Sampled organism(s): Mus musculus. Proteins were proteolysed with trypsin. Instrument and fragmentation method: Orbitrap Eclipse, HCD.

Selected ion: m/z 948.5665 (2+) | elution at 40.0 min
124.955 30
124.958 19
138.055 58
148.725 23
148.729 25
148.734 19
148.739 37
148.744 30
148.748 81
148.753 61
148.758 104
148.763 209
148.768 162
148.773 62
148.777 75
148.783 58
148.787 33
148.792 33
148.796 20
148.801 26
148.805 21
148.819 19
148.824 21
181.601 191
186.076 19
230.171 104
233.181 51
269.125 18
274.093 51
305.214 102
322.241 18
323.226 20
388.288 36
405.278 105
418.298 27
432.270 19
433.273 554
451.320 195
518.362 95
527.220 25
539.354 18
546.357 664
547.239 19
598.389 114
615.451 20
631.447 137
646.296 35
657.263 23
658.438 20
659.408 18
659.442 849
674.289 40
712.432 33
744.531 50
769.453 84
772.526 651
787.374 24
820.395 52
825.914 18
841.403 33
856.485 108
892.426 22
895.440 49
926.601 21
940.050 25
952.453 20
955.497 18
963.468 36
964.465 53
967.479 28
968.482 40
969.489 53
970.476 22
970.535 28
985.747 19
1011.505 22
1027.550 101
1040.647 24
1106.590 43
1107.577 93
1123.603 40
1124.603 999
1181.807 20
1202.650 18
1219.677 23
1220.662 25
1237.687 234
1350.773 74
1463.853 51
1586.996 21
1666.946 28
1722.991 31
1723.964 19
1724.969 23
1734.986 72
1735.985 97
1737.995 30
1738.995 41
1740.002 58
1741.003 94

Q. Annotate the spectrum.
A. {"269.125": "int PGN", "305.214": "tag ion", "405.278": "a1", "433.273": "b1", "451.320": "y1", "518.362": "a2", "527.220": "int PGNSGN", "546.357": "b2", "598.389": "y2", "631.447": "a3", "659.442": "b3", "712.432": "y3", "744.531": "a4", "769.453": "y4", "772.526": "b4", "856.485": "y5", "926.601": "b6", "940.050": "precursor-NH3 2+", "970.535": "y6", "1027.550": "y7", "1040.647": "b7", "1106.590": "y8-H2O", "1107.577": "y8-NH3", "1124.603": "y8", "1219.677": "y9-H2O", "1220.662": "y9-NH3", "1237.687": "y9", "1350.773": "y10", "1463.853": "y11"}

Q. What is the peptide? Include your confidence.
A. (tmtpro)-QLILPGNSGNFK(tmtpro) (confident)

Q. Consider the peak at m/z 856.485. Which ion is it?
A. The identity of the m/z 856.485 peak is y5: the last 5 residues (SGNFK), charge 1+.

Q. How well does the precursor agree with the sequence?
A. The computed m/z is 948.5636; the error is therefore +3.1 ppm.